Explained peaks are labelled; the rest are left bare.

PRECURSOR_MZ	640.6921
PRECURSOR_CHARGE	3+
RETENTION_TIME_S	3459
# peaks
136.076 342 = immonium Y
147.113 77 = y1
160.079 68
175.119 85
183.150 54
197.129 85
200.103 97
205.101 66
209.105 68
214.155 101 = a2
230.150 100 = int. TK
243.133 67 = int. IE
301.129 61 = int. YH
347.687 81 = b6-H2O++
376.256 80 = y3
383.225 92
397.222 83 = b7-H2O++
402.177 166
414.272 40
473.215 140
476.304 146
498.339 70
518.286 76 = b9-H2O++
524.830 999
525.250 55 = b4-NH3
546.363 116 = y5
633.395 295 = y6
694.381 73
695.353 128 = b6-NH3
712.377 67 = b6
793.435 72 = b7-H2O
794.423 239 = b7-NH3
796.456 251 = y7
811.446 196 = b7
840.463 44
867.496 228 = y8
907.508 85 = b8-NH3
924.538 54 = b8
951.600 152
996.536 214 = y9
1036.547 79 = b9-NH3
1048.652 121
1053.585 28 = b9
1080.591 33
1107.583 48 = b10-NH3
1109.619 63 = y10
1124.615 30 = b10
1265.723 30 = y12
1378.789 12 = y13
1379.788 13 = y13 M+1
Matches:
* QLYHLGVIEAYSGLTKK, 99%
Modifications: none | Chemical formula: C89H142N22O25 | Explained intensity: 56% | Cleavages seen: 11 of 16 | Protein: ATP-dependent RNA helicase A (Dhx9, O70133) | Residues: 251-267 | Order not shown by the fragments: Q1-H4, G13-L14, T15-K16

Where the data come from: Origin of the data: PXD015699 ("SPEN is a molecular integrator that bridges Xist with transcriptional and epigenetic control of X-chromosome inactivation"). Organism of origin: Mus musculus. Sample details: material: nuclear extract; extract: GFP-trap immunoprecipitate. Protease for the digest: trypsin. Fragmentation: HCD; instrument: Q Exactive HF-X.